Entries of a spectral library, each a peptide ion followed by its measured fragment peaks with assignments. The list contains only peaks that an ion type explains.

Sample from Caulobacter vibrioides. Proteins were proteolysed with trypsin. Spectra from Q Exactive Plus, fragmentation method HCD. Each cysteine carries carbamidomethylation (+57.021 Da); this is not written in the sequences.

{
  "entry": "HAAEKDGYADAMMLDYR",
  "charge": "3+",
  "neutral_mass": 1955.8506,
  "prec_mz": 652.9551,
  "peaks": [[338.1821, 1000, "y2"], [136.0758, 394, "Imm-Y"], [175.1193, 354, "y1"], [899.4150, 344, "y7"], [209.1027, 335, "b2"], [697.3307, 300, "y5"], [181.1084, 259, "a2"], [828.3732, 237, "y6"], [1085.4827, 234, "y9"], [1014.4420, 142, "y8"], [566.2959, 131, "y4"], [409.1823, 121, "b4"], [244.1300, 114, "internal KD"], [453.2111, 93, "y3"]]
}
ID confidence: 0.99

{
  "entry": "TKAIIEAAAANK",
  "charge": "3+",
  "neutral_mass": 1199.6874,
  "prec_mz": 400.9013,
  "peaks": [[86.0971, 1000, "Imm-L/I"], [129.1023, 556, "y1-H2O"], [84.0814, 426, "Imm-K-NH3"], [403.2293, 290, "y4"], [102.0554, 268, "Imm-E"], [147.1128, 239, "y1"], [474.2657, 235, "y5"], [261.1558, 219, "y2"], [332.1932, 201, "y3"], [545.3047, 176, "y6"], [414.2716, 168, "b4"], [143.0815, 157, "internal AA"], [84.0451, 148, "Imm-E-H2O"], [115.0870, 115, "internal AA-CO"], [130.0866, 114, "y1-NH3"], [244.1289, 79, "y2-NH3"], [230.1490, 78, "b2"], [527.3574, 61, "b5"], [301.1889, 51, "b3"], [674.3533, 48, "y7"], [386.2755, 37, "a4"]]
}
ID confidence: 0.90